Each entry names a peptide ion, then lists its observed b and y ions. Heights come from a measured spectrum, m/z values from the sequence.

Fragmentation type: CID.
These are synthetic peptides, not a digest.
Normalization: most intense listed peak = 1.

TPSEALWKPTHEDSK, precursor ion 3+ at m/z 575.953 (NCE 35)
175.090[0.01] = y3++
199.108[0.05] = b2
234.145[0.17] = y2
286.140[0.01] = b3
308.140[0.01] = y5++
349.172[0.01] = y3
407.190[0.10] = y7++
415.182[0.04] = b4
457.243[0.02] = b8++
471.238[0.16] = y8++
478.214[0.03] = y4
486.219[0.04] = b5
556.293[0.06] = b10++
564.278[0.31] = y9++
599.304[0.04] = b6
615.273[0.02] = y5
620.820[0.08] = y10++
624.822[0.02] = b11++
656.338[0.09] = y11++
689.344[0.04] = b12++
716.321[0.05] = y6
720.859[0.15] = y12++
746.857[1.00] = b13++
764.376[0.72] = y13++
785.383[0.07] = b7
790.373[0.05] = b14++
812.902[0.11] = y14++
813.374[0.28] = y7
913.478[0.03] = b8
941.469[0.01] = y8
1010.531[0.01] = b9
1111.578[0.01] = b10
1127.548[0.01] = y9
1240.632[0.01] = y10

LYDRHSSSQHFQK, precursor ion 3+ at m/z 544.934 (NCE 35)
275.171[0.03] = y2
277.155[0.05] = b2
280.153[0.01] = y4++
343.174[0.10] = b5++
344.182[0.02] = y5++
386.690[0.19] = b6++
387.698[0.03] = y6++
392.182[0.06] = b3
422.240[0.14] = y3
430.206[0.10] = b7++
431.214[0.04] = y7++
473.723[0.03] = b8++
474.730[0.20] = y8++
548.283[0.01] = b4
559.299[0.09] = y4
606.281[0.37] = b10++
621.310[0.27] = y10++
678.824[0.67] = y11++
679.815[0.47] = b11++
685.342[0.16] = b5
687.357[0.08] = y5
743.845[1.00] = b12++
760.355[0.48] = y12++
772.374[0.02] = b6
774.389[0.14] = y6
859.406[0.02] = b7
861.421[0.12] = y7
946.438[0.01] = b8
948.453[0.06] = y8
1074.496[0.05] = b9
1085.512[0.01] = y9
1211.555[0.01] = b10

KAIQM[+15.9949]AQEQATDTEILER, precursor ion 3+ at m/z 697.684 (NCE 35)
200.139[0.01] = b2
209.126[0.01] = y3++
221.145[0.01] = b4++
265.668[0.01] = y4++
294.662[0.02] = b5++
304.162[0.28] = y2
313.223[0.15] = b3
330.181[0.01] = b6++
330.190[0.01] = y5++
380.714[0.05] = y6++
394.210[0.07] = b7++
417.246[0.45] = y3
438.227[0.02] = y7++
441.282[0.09] = b4
458.731[0.26] = b8++
488.751[0.11] = y8++
522.761[0.56] = b9++
524.269[0.16] = y9++
530.330[0.33] = y4
558.279[0.88] = b10++
588.299[0.20] = y10++
588.317[0.20] = b5
608.803[0.56] = b11++
652.820[0.17] = y11++
659.354[0.47] = b6
659.372[0.47] = y5
666.317[0.69] = b12++
716.840[0.55] = b13++
716.849[0.55] = y12++
752.368[0.09] = y13++
760.420[0.39] = y6
781.362[0.63] = b14++
787.413[0.32] = b7
825.886[0.05] = y14++
837.904[0.64] = b15++
875.447[0.51] = y7
889.915[0.10] = y15++
894.446[1.00] = b16++
916.456[0.32] = b8
946.457[0.05] = y16++
958.967[0.58] = b17++
976.495[0.75] = y8
1044.514[0.15] = b9
1047.532[0.27] = y9
1115.551[0.13] = b10
1175.590[0.06] = y10
1216.599[0.01] = b11
1304.633[0.03] = y11
1331.626[0.01] = b12

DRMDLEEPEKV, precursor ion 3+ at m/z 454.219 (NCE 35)
188.116[0.01] = y3++
202.092[0.01] = b3++
236.642[0.38] = y4++
246.181[0.07] = y2
272.135[0.03] = b2
301.163[0.09] = y5++
316.147[0.08] = b5++
365.685[0.10] = y6++
375.224[0.04] = y3
380.668[0.48] = b6++
403.176[0.05] = b3
422.227[0.15] = y7++
445.190[1.00] = b7++
472.277[0.85] = y4
493.716[0.04] = b8++
518.203[0.20] = b4
545.260[0.03] = y9++
558.237[0.17] = b9++
601.319[0.29] = y5
622.285[0.51] = b10++
623.311[0.20] = y10++
631.287[0.51] = b5
730.362[0.04] = y6
760.329[0.21] = b6
843.446[0.01] = y7
889.372[0.16] = b7
958.473[0.01] = y8
986.425[0.01] = b8
1115.467[0.01] = b9

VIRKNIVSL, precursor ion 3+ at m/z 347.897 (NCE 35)
132.102[0.11] = y1
185.134[0.14] = b3++
213.160[0.09] = b2
219.134[0.12] = y2
249.182[0.01] = b4++
306.203[0.01] = b5++
318.202[0.01] = y3
337.216[0.01] = y6++
362.745[0.03] = b6++
369.261[0.01] = b3
412.279[0.29] = b7++
415.266[0.47] = y7++
431.286[0.01] = y4
455.795[1.00] = b8++
471.808[0.24] = y8++
497.356[0.01] = b4
545.329[0.01] = y5
611.399[0.01] = b5
673.424[0.01] = y6
724.483[0.01] = b6